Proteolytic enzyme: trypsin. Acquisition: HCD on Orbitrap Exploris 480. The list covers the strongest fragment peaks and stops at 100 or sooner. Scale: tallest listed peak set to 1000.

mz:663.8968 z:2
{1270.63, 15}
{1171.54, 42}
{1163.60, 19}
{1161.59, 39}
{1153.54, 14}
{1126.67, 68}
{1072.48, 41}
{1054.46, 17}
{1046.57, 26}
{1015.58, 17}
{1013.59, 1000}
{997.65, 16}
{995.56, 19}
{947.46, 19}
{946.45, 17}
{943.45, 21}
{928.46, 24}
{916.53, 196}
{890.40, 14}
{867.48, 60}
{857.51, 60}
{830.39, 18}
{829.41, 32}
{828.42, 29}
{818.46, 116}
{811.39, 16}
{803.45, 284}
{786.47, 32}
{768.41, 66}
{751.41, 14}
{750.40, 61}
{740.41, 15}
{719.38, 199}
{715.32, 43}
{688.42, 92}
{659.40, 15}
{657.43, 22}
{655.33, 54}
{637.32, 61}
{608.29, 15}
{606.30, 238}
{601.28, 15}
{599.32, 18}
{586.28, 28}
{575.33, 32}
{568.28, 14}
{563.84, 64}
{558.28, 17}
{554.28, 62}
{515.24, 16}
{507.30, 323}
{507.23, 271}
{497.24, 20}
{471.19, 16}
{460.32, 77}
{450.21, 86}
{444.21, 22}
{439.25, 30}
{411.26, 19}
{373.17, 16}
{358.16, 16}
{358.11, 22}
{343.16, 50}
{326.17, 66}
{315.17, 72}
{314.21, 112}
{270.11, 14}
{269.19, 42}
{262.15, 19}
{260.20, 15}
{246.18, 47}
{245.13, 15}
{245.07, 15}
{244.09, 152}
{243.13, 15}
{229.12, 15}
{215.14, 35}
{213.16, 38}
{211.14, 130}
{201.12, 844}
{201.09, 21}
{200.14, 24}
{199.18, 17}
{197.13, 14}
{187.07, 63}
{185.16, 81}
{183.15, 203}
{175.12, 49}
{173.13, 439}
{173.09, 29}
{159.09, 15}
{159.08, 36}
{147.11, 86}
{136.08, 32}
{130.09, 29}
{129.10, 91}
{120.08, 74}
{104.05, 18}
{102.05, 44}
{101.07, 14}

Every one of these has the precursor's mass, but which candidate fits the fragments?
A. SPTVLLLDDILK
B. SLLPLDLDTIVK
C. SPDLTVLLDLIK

Final answer: B, SLLPLDLDTIVK. Match counts for b and y ions: 2 for A, 15 for B and 2 for C.

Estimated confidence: firm, 99%
Annotation: y1-H2O at 129.10 | y1-NH3 at 130.09 | y1 at 147.11 | a2 at 173.13 | int(LP-CO) at 183.15 | int(IV-CO) at 185.16 | int(TI-H2O) at 197.13 | b2 at 201.12 | int(LP) at 211.14 | int(IV) at 213.16 | int(TI) at 215.14 | int(LD) at 229.12 | y2 at 246.18 | b3 at 314.21 | int(PLD) at 326.17 | b4 at 411.26 | int(LPLD) at 439.25 | y4 at 460.32 | y9^2+ at 507.30 | int(PLDLD) at 554.28 | y10^2+ at 563.84 | y5 at 575.33 | int(PLDLDT) at 655.33 | y6 at 688.42 | y7 at 803.45 | b8 at 867.48 | y8 at 916.53 | y9 at 1013.59 | y10 at 1126.67
Further peaks fit a co-eluting peptide: DAGVTAAEIDEVVLVGGMSR [z=3] - y1 at 175.12 | b2 at 187.07 | b3 at 244.09 | b4 at 343.16 | b5 at 444.21 | y4 at 450.21 | y5 at 507.23 | b6 at 515.24 | b7 at 586.28 | y6 at 606.30 | b8 at 715.32 | y7 at 719.38 | y8 at 818.46 | y10 at 1046.57 | y11 at 1161.59 | b12 at 1171.54